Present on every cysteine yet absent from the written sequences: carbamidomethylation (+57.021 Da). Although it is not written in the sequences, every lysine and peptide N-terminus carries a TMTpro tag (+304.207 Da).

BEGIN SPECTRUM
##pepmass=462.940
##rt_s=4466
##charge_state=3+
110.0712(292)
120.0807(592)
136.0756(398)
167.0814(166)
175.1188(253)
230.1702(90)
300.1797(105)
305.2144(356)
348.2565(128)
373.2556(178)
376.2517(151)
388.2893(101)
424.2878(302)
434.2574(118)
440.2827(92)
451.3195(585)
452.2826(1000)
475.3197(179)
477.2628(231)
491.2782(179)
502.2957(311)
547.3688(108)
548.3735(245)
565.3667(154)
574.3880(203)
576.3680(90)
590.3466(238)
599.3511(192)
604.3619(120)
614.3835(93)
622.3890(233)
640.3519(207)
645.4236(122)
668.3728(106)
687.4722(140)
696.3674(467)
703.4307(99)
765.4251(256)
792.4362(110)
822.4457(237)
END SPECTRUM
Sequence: FIGPS(-h2o)PEVVR
Est. probability: 0.90
Alternative assignments: none
PTMs: dehydration on S5; Chemical formula: C59[13C]7H104N14[15N]2O16; Calculated monoisotopic mass: 1385.7992 Da; Bonds covered: 8 of 9; Protein's organism: Rattus norvegicus; Precursor neutral mass: 1385.798 Da; Stretches of unproven order: none
Fragment ions: 452.2826 (b1), 120.0807 (imm. F), 305.2144 (intact tag), 502.2957 (y4), 424.2878 (a1), 765.4251 (y7), 175.1188 (y1), 822.4457 (y8), 622.3890 (b3), 599.3511 (y5), 373.2556 (y3), 167.0814 (PS(-h2o) internal), 565.3667 (b2), 668.3728 (y6), 300.1797 (y5++)

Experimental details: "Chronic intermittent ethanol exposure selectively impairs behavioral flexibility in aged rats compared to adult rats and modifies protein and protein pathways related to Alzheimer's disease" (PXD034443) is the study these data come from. Sample origin: Rattus norvegicus. Sample details: material: hippocampus; time: young adult (8 weeks old at start); tmt mix: ethanol gavage and water gavage rats; fraction: 8. The sample was digested using trypsin. Source instrument: Q Exactive HF.